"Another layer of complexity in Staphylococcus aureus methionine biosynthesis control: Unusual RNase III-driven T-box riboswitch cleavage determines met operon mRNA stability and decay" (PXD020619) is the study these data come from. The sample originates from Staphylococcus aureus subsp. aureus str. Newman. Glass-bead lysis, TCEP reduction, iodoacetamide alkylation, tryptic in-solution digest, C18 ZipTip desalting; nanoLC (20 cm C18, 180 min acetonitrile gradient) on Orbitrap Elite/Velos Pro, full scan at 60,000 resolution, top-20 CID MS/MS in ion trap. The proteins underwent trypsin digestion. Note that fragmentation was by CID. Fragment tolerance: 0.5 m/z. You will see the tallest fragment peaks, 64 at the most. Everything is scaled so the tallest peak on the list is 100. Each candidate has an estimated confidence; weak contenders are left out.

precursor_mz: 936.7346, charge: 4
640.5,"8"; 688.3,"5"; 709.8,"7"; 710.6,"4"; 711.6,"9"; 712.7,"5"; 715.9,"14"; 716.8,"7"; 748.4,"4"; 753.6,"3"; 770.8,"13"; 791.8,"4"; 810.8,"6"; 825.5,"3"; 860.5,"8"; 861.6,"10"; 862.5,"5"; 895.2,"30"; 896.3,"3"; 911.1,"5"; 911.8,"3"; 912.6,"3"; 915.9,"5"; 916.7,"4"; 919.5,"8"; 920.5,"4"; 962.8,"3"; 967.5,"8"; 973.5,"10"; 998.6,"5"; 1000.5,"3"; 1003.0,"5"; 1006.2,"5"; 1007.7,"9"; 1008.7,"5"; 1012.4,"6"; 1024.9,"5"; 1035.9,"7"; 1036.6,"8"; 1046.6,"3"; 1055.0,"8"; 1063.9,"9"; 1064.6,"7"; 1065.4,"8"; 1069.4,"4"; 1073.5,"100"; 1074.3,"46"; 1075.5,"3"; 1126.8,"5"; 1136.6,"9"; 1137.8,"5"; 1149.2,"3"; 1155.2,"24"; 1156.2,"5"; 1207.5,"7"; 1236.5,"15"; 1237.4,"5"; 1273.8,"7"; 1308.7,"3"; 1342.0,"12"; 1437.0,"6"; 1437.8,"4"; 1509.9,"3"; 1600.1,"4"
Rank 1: AK[Label:13C(6)15N(2)]ETFYITTPIYYPSGNLHIGHAYSTVAGDVIAR[Label:13C(6)15N(4)], 0.99
Modified residues: a heavy SILAC label on K2 and a heavy SILAC label on R34 | Elemental formula: C160[13C]12H257N37[15N]6O50 | Calculated mass: 3742.9114 Da | From protein: Methionine--tRNA ligase (metG, P67578) | Protein positions: 2-35 | Protein's organism: Staphylococcus aureus | Residues whose order the peaks leave open: A1-E3, T4-Y6, T9-I11, S15-Y24, T26-V27, G29-R34
What each peak is: 1073.5 [y21 2+], 1236.5 [y23 2+], 715.9 [y21 3+], 861.6 [b7], 1136.6 [y31 3+], 711.6 [y7], 640.5 [y6], 1273.8 [b11], 1437.0 [b12], 862.5 [b7 M+1], 998.6 [y10], 1024.9 [y20 2+], 712.7 [y7 M+1], 1600.1 [b13], 748.4 [b6], 1437.8 [b12 M+1], 911.8 [y9], 962.8 [b8]